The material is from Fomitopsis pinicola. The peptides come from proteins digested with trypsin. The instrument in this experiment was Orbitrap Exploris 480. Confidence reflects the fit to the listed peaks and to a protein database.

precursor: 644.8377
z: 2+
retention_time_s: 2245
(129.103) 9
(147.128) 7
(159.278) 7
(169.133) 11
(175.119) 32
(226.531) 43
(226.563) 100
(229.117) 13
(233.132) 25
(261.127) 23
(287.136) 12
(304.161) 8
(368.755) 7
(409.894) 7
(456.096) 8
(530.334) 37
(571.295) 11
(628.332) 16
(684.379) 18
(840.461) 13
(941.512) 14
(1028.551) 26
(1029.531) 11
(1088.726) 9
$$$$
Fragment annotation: y1 175.119; y6 571.295; y7 684.379; y9 840.461; y10 941.512; y11 1028.551; b2 261.127; a2 233.132
Candidate peptides:
1. M[Oxidation]LSTGVLGPNAGR (0.99)
Chemical formula: C53H93N17O18S
Monoisotopic mass: 1287.6605 Da
Intensity explained: 34%
Neutral mass: 1287.661 Da
Order not fixed by the main ion series: M1-L2, G5-V6, G8-G12